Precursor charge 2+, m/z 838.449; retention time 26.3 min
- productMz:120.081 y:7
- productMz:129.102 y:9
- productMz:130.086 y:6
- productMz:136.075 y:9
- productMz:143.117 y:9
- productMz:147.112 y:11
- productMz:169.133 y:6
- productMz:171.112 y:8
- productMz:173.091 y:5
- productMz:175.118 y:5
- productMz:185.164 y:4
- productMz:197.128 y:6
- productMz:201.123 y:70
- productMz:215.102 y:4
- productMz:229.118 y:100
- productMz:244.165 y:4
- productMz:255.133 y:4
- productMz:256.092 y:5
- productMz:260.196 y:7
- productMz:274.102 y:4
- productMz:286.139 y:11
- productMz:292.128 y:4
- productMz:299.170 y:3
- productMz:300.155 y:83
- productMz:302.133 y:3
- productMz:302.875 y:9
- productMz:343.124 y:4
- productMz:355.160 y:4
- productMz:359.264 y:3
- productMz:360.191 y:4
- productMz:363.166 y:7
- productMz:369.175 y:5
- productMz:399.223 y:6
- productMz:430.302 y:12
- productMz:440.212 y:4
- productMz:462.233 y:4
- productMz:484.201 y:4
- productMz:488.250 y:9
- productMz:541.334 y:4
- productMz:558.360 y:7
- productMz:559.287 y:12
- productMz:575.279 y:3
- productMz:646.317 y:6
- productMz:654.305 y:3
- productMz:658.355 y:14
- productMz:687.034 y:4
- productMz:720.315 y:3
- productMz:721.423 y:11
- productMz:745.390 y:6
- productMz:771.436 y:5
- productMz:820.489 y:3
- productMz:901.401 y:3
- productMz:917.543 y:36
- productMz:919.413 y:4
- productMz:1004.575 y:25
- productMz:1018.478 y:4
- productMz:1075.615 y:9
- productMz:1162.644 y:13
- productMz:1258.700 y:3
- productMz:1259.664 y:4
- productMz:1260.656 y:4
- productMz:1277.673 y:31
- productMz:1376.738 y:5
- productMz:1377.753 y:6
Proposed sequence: DLAVDSASPVYQAVIK
Confidence in the match: 0.99
Modified residues: none | Molecular formula: C75H122N18O25 | Calculated mass: 1674.8829 Da | Explained intensity: 86% | Bonds covered: 14 of 15 | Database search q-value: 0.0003 | Source protein: LIM domain-binding protein 3 (Ldb3, Q9JKS4) | Location: 233-248 | Measured neutral mass: 1674.883 Da
Fragment matches: 147.112 [y1], 260.196 [y2], 359.264 [y3], 430.302 [y4], 558.360 [y5], 721.423 [y6], 820.489 [y7], 917.543 [y8], 1004.575 [y9], 1075.615 [y10], 1162.644 [y11], 1277.673 [y12], 1376.738 [y13], 229.118 [b2], 300.155 [b3], 399.223 [b4], 129.102 [y1-H2O], 130.086 [y1-NH3], 541.334 [y5-NH3], 1259.664 [y12-H2O], 654.305 [b7-H2O], 201.123 [a2], 143.117 [internal AV-CO], 169.133 [internal PV-CO], 171.112 [internal AV], 197.128 [internal PV], 215.102 [internal VD], 256.092 [internal DSA-H2O], 274.102 [internal DSA], 286.139 [internal AVD], 292.128 [internal YQ], 299.170 [internal QAV], 302.133 [internal VDS], 360.191 [internal PVY], 363.166 [internal YQA], 462.233 [internal VYQA], 488.250 [internal PVYQ], 559.287 [internal PVYQA], 658.355 [internal PVYQAV], 136.075 [imm Y], 1260.656 [y12-H2O iso1], 1377.753 [y13 iso1]

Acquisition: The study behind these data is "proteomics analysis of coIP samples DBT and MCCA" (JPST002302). The sample under study is from Mus musculus. Conditions of this sample: treatment: anti-MCCA antibody pull-down. The sample was digested using trypsin. Instrument = Q Exactive; fragmentation = HCD.